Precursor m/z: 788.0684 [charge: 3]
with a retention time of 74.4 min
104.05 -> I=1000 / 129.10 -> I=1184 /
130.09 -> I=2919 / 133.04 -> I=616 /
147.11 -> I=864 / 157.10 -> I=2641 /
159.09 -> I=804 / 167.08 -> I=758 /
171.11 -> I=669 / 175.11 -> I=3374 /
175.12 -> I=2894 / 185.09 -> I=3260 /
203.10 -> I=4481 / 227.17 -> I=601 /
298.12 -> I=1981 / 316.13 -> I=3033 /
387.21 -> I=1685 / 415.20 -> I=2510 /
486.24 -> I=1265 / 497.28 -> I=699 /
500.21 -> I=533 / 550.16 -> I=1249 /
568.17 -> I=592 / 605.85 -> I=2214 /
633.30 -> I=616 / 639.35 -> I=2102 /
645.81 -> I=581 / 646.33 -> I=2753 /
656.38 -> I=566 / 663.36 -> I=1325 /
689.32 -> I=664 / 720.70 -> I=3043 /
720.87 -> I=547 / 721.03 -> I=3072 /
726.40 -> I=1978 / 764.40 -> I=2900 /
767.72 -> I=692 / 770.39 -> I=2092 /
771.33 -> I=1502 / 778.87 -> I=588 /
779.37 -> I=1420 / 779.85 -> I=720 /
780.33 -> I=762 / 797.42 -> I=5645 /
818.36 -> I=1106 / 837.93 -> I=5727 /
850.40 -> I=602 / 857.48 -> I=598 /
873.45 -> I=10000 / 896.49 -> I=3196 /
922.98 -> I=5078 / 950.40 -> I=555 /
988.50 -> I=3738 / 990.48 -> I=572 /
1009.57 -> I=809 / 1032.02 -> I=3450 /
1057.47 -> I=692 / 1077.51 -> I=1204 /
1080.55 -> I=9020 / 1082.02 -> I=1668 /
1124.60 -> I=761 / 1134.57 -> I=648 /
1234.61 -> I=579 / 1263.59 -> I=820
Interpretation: TTPSMVAFSDDGERLVGQPAKR
Match confidence: 99%
Close rivals: none
Mods: none | Formula: C100H164N30O34S | Calculated monoisotopic mass: 2361.1747 Da | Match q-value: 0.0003 | Precursor neutral mass: 2361.183 Da
Fragment ions: 104.05 = imm(M), 129.10 = internal-VG-CO, 157.10 = internal-VG, 171.11 = internal-VA, 175.11 = a2, 175.12 = y1, 185.09 = b2-H2O, 203.10 = b2, 298.12 = internal-PSM-H2O, 316.13 = internal-PSM, 415.20 = internal-PSMV, 486.24 = internal-PSMVA, 500.21 = b5-H2O, 605.85 = y11^2, 633.30 = internal-PSMVAF, 639.35 = y6-NH3, 656.38 = y6, 663.36 = y12^2, 720.70 = y20^3, 764.40 = y14^2, 837.93 = y15^2, 873.45 = y16^2, 922.98 = y17^2, 988.50 = y18^2, 1032.02 = y19^2, 1080.55 = y20^2
Further peaks fit a co-eluting peptide: EYC[Carbamidomethyl]DLVASPAGAAPR [z=2] - 568.17 = b4, 797.42 = y9, 896.49 = y10, 1124.60 = y12

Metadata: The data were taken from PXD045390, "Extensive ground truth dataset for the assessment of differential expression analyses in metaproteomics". Enzymatic digestion was performed using trypsin. Instrument: Orbitrap Exploris 480, HCD.